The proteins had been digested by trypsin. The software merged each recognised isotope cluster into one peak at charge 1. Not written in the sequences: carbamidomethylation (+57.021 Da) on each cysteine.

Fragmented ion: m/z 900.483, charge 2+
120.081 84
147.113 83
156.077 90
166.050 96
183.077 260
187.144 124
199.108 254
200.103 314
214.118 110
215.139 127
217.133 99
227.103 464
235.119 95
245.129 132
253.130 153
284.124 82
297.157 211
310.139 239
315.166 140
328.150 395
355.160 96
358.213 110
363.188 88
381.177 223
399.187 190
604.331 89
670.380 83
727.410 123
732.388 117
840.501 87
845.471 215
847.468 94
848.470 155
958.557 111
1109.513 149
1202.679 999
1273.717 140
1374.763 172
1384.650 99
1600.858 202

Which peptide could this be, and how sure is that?
AQPETAPFILQQLTDK [confident, 99%]

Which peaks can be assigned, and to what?
120.081 [imm(F)] | 147.113 [y1] | 183.077 [b2-17] | 187.144 [internal LT-28] | 199.108 [internal PE-28] | 200.103 [b2] | 215.139 [internal LT] | 217.133 [internal PF-28] | 227.103 [internal PE] | 245.129 [internal PF] | 297.157 [b3] | 310.139 [internal PET-18] | 328.150 [internal PET] | 355.160 [internal QPE] | 358.213 [internal PFI] | 363.188 [y3] | 399.187 [internal PETA] | 604.331 [y5] | 727.410 [internal PFILQQ] | 732.388 [y6] | 845.471 [y7] | 958.557 [y8] | 1202.679 [y10] | 1273.717 [y11] | 1374.763 [y12] | 1600.858 [y14]

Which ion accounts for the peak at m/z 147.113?
Ion y1 is the peak at m/z 147.113: the last residue (K), charge 1+.